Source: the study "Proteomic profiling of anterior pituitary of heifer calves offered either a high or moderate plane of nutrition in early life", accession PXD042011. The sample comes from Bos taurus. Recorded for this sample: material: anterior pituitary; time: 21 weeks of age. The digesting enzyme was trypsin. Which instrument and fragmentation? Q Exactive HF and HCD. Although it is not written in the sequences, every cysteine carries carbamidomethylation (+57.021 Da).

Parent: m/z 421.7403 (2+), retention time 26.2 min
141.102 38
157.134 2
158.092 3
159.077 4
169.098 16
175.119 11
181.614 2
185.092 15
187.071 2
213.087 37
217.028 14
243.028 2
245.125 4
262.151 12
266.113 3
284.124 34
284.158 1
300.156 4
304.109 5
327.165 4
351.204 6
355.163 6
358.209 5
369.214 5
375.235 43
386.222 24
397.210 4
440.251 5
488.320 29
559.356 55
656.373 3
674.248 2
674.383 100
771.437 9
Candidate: APDAILSR
Confidence in the match: 99%
Other possibilities: none
PTMs: none; Monoisotopic mass: 841.4658 Da; Precursor error: +0.3 ppm; Backbone bonds with an ion: 7 of 7; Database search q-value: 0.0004; Specificity: one end was not made by the enzyme
Peak assignments:
175.119 → y1
262.151 → y2
375.235 → y3
488.320 → y4
559.356 → y5
674.383 → y6
771.437 → y7
386.222 → y7(2+)
169.098 → b2
284.124 → b3
355.163 → b4
158.092 → y1-NH3
245.125 → y2-NH3
358.209 → y3-NH3
656.373 → y6-H2O
266.113 → b3-H2O
141.102 → a2
327.165 → a4
159.077 → int DA-CO
185.092 → int PD-CO
187.071 → int DA
213.087 → int PD
300.156 → int DAI
397.210 → int PDAI